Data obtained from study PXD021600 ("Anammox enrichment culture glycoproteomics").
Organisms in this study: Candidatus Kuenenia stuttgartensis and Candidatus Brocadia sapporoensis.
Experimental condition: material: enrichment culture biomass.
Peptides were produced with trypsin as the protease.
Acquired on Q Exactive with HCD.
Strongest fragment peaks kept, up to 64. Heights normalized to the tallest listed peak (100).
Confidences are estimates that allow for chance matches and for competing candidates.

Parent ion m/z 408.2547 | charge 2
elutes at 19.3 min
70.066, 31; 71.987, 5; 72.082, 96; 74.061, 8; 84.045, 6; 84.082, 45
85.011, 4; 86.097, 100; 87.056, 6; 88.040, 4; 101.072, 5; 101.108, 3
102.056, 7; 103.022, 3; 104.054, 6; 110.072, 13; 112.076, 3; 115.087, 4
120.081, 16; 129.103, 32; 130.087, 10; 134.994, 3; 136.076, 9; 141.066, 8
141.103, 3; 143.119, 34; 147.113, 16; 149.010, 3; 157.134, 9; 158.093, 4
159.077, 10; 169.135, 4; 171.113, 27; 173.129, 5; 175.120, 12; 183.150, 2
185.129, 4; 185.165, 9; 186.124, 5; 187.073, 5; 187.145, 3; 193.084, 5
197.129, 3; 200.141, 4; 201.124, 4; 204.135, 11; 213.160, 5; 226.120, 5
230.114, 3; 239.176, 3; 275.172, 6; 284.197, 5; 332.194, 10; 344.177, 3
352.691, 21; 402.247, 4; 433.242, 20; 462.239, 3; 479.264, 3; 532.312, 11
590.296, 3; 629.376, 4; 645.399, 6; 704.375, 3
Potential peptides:
  VALVTGAGK - 99%
Modified residues: none; Molecular formula: C36H66N10O11; Calculated mass: 814.4913 Da; Mass error: +4.4 ppm; Bond coverage: 7 of 8; Order not fixed by the main ion series: V1-A2
Peak assignments: 72.082 is imm(V), 74.061 is imm(T), 84.082 is imm(K-NH3), 86.097 is imm(L/I), 101.108 is imm(K), 129.103 is y1-H2O, 130.087 is y1-NH3, 141.066 is internal TG-H2O, 143.119 is a2, 147.113 is y1, 157.134 is internal AL-CO, 159.077 is internal TG, 171.113 is b2, 173.129 is internal VT-CO, 185.129 is internal AL, 185.165 is internal LV-CO, 186.124 is y2-H2O, 201.124 is internal VT, 204.135 is y2, 213.160 is internal LV, 230.114 is internal TGA, 275.172 is y3, 284.197 is b3, 332.194 is y4, 433.242 is y5, 532.312 is y6, 645.399 is y7